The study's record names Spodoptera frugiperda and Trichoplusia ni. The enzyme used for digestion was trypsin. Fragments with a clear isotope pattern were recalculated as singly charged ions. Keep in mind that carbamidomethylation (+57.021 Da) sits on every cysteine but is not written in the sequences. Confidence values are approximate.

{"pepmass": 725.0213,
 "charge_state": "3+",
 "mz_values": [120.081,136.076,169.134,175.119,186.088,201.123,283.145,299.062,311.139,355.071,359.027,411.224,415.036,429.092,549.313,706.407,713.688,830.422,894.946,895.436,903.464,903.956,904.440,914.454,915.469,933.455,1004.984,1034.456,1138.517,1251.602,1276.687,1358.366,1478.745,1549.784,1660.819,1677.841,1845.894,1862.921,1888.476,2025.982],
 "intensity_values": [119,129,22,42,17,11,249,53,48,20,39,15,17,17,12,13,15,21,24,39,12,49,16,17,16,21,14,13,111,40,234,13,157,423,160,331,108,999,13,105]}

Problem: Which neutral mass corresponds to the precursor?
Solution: Computed: 2172.042 Da. Method: (m/z − 1.00728) × 3.

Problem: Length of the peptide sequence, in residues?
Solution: The peptide has 18 residues.

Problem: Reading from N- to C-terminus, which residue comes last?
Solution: Arginine, i.e. R.

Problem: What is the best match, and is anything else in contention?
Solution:
1. FYGQQASDTMLRPEQVFR [0.99]

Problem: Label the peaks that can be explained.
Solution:
ion	m/z
y16	1862.921
y13	1549.784
y14	1677.841
a2	283.145
y10	1276.687
y14-NH3	1660.819
y12	1478.745
Imm-Y	136.076
Imm-F	120.081
y16-NH3	1845.894
y17	2025.982
b2	311.139
y1	175.119
y15-NH3++	894.946
y14-H2O++	830.422
int. GQ	186.088
y17-NH3++	1004.984
y4	549.313

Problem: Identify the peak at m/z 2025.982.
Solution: The peak at m/z 2025.982 comes from y17, that is, the last 17 residues (YGQQASDTMLRPEQVFR), charge 1+.

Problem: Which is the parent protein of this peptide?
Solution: Ubiquitin carboxyl-terminal hydrolase (LOC113503645, A0A7E5WL51, Trichoplusia ni), residues 360 to 377.